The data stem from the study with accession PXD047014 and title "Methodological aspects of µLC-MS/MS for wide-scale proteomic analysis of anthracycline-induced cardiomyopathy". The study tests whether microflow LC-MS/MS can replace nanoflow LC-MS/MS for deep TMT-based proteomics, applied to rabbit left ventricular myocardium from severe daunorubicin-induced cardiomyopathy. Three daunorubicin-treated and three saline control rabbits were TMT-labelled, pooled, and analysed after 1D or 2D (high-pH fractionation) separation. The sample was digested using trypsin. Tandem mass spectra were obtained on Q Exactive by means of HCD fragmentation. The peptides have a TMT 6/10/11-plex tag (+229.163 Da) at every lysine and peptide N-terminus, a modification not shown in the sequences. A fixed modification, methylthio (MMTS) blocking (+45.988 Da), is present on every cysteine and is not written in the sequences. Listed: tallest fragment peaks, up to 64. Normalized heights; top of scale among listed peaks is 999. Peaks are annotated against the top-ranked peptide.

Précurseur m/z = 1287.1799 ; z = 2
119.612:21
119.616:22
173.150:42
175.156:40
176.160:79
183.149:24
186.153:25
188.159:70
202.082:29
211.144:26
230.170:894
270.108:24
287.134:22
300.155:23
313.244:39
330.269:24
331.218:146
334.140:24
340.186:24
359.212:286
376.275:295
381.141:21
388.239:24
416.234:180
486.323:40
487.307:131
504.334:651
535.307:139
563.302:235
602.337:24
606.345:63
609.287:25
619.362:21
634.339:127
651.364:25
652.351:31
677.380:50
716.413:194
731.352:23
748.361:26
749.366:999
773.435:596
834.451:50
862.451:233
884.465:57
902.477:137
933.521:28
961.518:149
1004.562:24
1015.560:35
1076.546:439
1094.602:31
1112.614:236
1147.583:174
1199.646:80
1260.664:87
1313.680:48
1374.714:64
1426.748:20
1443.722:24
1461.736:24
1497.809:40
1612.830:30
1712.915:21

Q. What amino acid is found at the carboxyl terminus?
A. Residue: lysine (K).

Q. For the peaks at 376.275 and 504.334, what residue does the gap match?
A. The two peaks differ by 128.059; this matches glutamine (Q), residue mass 128.059.

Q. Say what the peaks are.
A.
376.275: y1 +K
504.334: y2 +Q
619.362: y3 +D
716.413: y4 +P
773.435: y5 +G
902.477: y6 +E
1015.560: y7 +L
1112.614: y8 +P
1199.646: y9 +S
1313.680: y10 +N
1497.809: y12 +AL
1612.830: y13 +D
359.212: b1 +E
416.234: b2 +G
563.302: b3 +F
634.339: b4 +A
749.366: b5 +D
862.451: b6 +I
961.518: b7 +V
1076.546: b8 +D
1147.583: b9 +A
1260.664: b10 +L
1374.714: b11 +N
1461.736: b12 +S
486.323: y2-H2O
487.307: y2-NH3
602.337: y3-NH3
884.465: y6-H2O
1094.602: y8-H2O
731.352: b5-H2O
1443.722: b12-H2O
331.218: a1
388.239: a2
535.307: a3
606.345: a4
834.451: a6
933.521: a7
183.149: int PL-CO
202.082: int NS
211.144: int PL
270.108: int GPD
300.155: int ADI
334.140: int FAD
340.186: int PLE
609.287: int PLEGPD
230.170: intact tag

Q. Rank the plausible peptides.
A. EGFADIVDALNSPLEGPDQK
ID confidence: very strong, 99%

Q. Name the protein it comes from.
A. Acyl-CoA thioesterase 4 (LOC100344509, G1SQ49), residues 312 to 331.

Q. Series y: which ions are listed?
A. y1, y2, y3, y4, y5, y6, y7, y8, y9, y10, y12 and y13.

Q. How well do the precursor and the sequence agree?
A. The deviation from the calculated m/z of 1287.1786 is +1.0 ppm.